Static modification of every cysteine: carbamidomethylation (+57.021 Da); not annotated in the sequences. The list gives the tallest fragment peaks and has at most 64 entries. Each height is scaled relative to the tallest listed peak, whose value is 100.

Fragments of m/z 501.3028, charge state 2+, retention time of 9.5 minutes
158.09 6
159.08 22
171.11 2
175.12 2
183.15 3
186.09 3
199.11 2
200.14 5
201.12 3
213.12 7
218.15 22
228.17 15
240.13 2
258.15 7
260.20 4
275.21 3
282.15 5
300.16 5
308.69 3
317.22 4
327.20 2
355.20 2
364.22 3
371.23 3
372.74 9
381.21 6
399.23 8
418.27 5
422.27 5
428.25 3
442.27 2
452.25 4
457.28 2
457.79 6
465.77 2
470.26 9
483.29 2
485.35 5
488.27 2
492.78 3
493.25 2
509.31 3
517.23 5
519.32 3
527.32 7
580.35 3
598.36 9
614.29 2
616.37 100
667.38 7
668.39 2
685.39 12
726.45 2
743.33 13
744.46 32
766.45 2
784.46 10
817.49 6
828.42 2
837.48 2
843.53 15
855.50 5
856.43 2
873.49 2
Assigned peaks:
* 218.15 = y2 +AK
* 317.22 = y3 +V
* 418.27 = y4 +T
* 519.32 = y5 +T
* 616.37 = y6 +P
* 308.69 = y6++
* 744.46 = y7 +K
* 372.74 = y7++
* 843.53 = y8 +V
* 422.27 = y8++
* 457.79 = y9++ +A
* 159.08 = b2 +SA
* 258.15 = b3 +V
* 483.29 = b5 +KP
* 685.39 = b7 +TT
* 784.46 = b8 +V
* 855.50 = b9 +A
* 428.25 = b9++
* 200.14 = y2-H2O
* 201.12 = y2-NH3
* 598.36 = y6-H2O
* 726.45 = y7-H2O
* 364.22 = y7-NH3++
* 240.13 = b3-H2O
* 667.38 = b7-H2O
* 766.45 = b8-H2O
* 837.48 = b9-H2O
* 171.11 = int. AV
* 199.11 = int. PT
* 228.17 = int. VK
* 282.15 = int. PTT-H2O
* 300.16 = int. PTT
* 327.20 = int. KPT
* 399.23 = int. PTTV
* 470.26 = int. PTTVA
Leading candidate: SAVKPTTVAK [99%]
Modifications: none
Elemental formula: C44H80N12O14
Calculated monoisotopic mass: 1000.5917 Da
Error: -0.6 ppm

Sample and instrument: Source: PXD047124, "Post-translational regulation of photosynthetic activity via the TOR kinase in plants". The sample was obtained from Nicotiana benthamiana. Recorded for this sample: material: leaf; treatment: biotin labelling; extract: streptavidin enrichment of biotinylated proteins. The proteins had been digested by trypsin. Instrument and fragmentation method: Q Exactive, HCD.